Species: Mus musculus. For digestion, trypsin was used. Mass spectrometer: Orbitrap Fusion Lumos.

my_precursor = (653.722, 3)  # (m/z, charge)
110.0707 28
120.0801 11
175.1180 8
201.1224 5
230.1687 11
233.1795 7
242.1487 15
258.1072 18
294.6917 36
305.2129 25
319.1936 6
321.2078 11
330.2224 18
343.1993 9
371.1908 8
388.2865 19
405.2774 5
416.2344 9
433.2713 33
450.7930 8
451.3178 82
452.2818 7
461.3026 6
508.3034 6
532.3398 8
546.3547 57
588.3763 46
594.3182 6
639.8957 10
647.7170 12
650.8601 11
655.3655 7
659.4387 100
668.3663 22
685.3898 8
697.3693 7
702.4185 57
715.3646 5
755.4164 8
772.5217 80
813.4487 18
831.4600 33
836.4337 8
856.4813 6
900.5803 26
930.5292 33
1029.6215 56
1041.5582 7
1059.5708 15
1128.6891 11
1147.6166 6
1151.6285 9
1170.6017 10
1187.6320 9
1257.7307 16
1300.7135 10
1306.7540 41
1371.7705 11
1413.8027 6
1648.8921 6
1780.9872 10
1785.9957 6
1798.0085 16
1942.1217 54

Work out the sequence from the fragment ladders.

The 3+ precursor at m/z 653.722 corresponds to a neutral mass of 1958.144 Da.

The y series is read from the C-terminus and starts from water plus a proton (19.018):
y1 451.3178: +432.3000 = K(+304.21)
y2 588.3763: +137.0585 = H
y3 702.4185: +114.0422 = N
y4 831.4600: +129.0415 = E
y5 930.5292: +99.0692 = V
y6 1059.5708: +129.0416 = E
y7 1187.6320: +128.0612 = Q
y8 1300.7135: +113.0815 = L/I
y9 1413.8027: +113.0892 = L/I
Final y -> MH+: 545.35 = a gap, perhaps L/I + Q, after taking off the terminal +304.21

Start at 1.007 (a proton) and follow the b series from the N-terminus:
b1 433.2713: +432.2640 = Q with the terminal +304.21
b2 546.3547: +113.0834 = L/I
b3 659.4387: +113.0840 = L/I
b4 772.5217: +113.0830 = L/I
b5 900.5803: +128.0586 = Q
b6 1029.6215: +129.0412 = E
b7 1128.6891: +99.0676 = V
b8 1257.7307: +129.0416 = E
b9 1371.7705: +114.0398 = N
Going from the last b ion to the whole peptide (MH+ minus water): 569.37 = a gap, perhaps H + K(+304.21)

(tmtpro)-QLLLQEVENHK(tmtpro), calculated mass 1958.145 Da, is the peptide that was matched. These steps cannot tell L from I.

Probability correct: 0.99
Assigned peaks: 110.07 imm(H) | 242.15 internal-LQ | 258.11 internal-QE | 294.69 y(2)^2 | 305.21 intact tag | 343.20 y(3)-NH3^2 | 371.19 internal-LQE | 405.28 a(1) | 416.23 y(4)^2 | 433.27 b(1) | 451.32 y(1) | 546.35 b(2) | 588.38 y(2) | 594.32 y(7)^2 | 647.72 precursor-H2O^3 | 650.86 y(8)^2 | 659.44 b(3) | 685.39 y(3)-NH3 | 702.42 y(3) | 772.52 b(4) | 813.45 y(4)-H2O | 831.46 y(4) | 900.58 b(5) | 930.53 y(5) | 1029.62 b(6) | 1041.56 y(6)-H2O | 1059.57 y(6) | 1128.69 b(7) | 1170.60 y(7)-NH3 | 1187.63 y(7) | 1257.73 b(8) | 1300.71 y(8) | 1371.77 b(9) | 1413.80 y(9)